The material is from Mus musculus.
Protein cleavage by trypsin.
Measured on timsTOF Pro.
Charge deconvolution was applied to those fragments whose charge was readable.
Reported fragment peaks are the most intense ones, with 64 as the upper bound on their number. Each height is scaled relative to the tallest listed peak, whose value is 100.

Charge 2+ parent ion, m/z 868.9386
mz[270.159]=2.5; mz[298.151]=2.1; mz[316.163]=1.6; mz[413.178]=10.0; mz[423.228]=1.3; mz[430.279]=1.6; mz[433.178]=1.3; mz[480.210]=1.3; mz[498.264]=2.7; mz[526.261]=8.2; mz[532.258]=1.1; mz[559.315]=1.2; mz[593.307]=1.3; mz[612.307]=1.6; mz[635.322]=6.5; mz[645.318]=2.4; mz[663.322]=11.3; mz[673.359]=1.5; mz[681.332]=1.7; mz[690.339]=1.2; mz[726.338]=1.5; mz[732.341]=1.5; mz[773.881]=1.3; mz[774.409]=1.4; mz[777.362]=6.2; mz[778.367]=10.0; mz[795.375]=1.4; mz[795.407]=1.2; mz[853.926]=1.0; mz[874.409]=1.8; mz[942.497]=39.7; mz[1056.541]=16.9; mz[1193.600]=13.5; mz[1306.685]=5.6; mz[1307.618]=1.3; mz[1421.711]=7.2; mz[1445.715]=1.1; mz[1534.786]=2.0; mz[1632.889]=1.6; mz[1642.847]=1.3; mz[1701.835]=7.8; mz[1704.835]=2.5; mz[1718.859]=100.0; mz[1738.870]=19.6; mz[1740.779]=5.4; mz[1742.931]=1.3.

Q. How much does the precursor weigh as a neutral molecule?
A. That works out to 1735.863 Da: (m/z − 1.00728) × 2.

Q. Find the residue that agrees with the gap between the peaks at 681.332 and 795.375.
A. The residue mass of asparagine (N) is 114.043, which matches the gap of 114.043.

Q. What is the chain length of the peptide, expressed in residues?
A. 15 residues.

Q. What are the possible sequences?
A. W(+15.99)IDIHNPATNEVVGR
Certainty: probable

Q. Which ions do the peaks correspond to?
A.
- 430.279: y4
- 559.315: y5
- 673.359: y6
- 774.409: y7
- 423.228: y8^2
- 942.497: y9
- 1056.541: y10
- 1193.600: y11
- 1306.685: y12
- 1421.711: y13
- 1534.786: y14
- 316.163: b2
- 681.332: b5
- 795.375: b6
- 1307.618: b11
- 298.151: b2-H2O
- 413.178: b3-H2O
- 526.261: b4-H2O
- 663.322: b5-H2O
- 777.362: b6-H2O
- 874.409: b7-H2O

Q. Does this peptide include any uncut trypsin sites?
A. No missed cleavages.

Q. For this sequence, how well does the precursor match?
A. The mass error is -0.9 ppm, as the calculated m/z is 868.9394.

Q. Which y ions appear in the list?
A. y4, y5, y6, y7, y8, y9, y10, y11, y12, y13 and y14.

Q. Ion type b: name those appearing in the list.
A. b2, b5, b6 and b11.